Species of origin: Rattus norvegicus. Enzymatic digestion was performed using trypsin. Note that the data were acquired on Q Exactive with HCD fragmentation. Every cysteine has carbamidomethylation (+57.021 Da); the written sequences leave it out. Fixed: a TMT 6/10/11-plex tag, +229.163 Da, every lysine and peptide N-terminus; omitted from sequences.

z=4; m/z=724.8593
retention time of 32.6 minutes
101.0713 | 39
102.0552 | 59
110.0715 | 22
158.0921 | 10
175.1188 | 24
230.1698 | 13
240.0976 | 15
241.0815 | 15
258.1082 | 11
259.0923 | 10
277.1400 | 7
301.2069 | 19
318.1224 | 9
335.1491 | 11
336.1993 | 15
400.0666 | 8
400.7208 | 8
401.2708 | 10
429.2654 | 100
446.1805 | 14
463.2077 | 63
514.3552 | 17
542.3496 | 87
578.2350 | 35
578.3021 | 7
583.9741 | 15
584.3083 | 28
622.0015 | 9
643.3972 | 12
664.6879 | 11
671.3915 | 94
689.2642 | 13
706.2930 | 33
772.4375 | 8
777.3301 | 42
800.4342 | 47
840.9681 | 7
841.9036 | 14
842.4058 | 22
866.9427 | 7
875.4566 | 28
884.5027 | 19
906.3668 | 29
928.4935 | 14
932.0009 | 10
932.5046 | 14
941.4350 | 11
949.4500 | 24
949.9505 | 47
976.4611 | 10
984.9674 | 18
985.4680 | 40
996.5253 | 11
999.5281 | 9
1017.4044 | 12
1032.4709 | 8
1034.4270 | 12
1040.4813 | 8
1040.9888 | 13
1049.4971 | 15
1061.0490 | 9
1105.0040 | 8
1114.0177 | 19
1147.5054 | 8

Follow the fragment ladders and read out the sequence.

For the precursor at m/z 724.8593 in charge state 4+, the neutral mass is 2895.408 Da.

Starting from water plus a proton (19.018), the y series reads from the C-terminus:
y1 175.1188: +156.1010 = R
y2 335.1491: +160.0303 = C(+57.02)
y3 463.2077: +128.0586 = Q
y4 578.2350: +115.0273 = D
y5 706.2930: +128.0580 = Q
y6 777.3301: +71.0371 = A
y7 906.3668: +129.0367 = E
y8 1034.4270: +128.0602 = Q
y9 1147.5054: +113.0784 = L/I
Spacing between the final y ion and MH+: 1748.91 = a gap of unknown composition

The b series is read from the N-terminus and starts from a proton (1.007):
b1 301.2069: +300.1996 = A with the terminal +229.16
b2 429.2654: +128.0585 = Q
b3 542.3496: +113.0842 = L/I
b4 671.3915: +129.0419 = E
b5 800.4342: +129.0427 = E
b6 928.4935: +128.0593 = Q
b7 999.5281: +71.0346 = A

The complement of y 1147.5054 lies 750.39 from b 999.5281: a gap of unknown composition

Sequence with mass gaps: AQLEEQA[750.39]LQEAQDQCR. L stands for leucine or isoleucine, which have the same mass.

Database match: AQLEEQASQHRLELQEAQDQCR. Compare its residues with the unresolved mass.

Gap 750.39 -> SQHRLE (750.377)
The peptide's calculated mass is 2895.410 Da.

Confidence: near certain
Ion assignments: y1 = 175.1188, y2 = 335.1491, y3 = 463.2077, y4 = 578.2350, y5 = 706.2930, y6 = 777.3301, y7 = 906.3668, y8 = 1034.4270, y9 = 1147.5054, y13 2+ = 841.9036, y15 2+ = 949.4500, y16 2+ = 984.9674, b1 = 301.2069, b2 = 429.2654, b3 = 542.3496, b4 = 671.3915, b5 = 800.4342, b6 = 928.4935, b7 = 999.5281, b13 2+ = 875.4566, b13 3+ = 583.9741, b14 2+ = 932.0009, y1-NH3 = 158.0921, y2-NH3 = 318.1224, y3-NH3 = 446.1805, y5-NH3 = 689.2642, y8-NH3 = 1017.4044, y16-NH3 2+ = 976.4611, y17-NH3 2+ = 1040.4813, y18-NH3 2+ = 1105.0040, b13-NH3 2+ = 866.9427, a2 = 401.2708, a3 = 514.3552, a4 = 643.3972, a5 = 772.4375, int. EQ-H2O = 240.0976, int. EE-H2O = 241.0815, int. EQ = 258.1082, int. EE = 259.0923, imm Q = 101.0713, imm E = 102.0552, imm H = 110.0715, tag ion = 230.1698, b13 3+ M+1 = 584.3083, y13 2+ M+1 = 842.4058, b14 2+ M+1 = 932.5046, y15 2+ M+1 = 949.9505, y16 2+ M+1 = 985.4680, y17-NH3 2+ M+1 = 1040.9888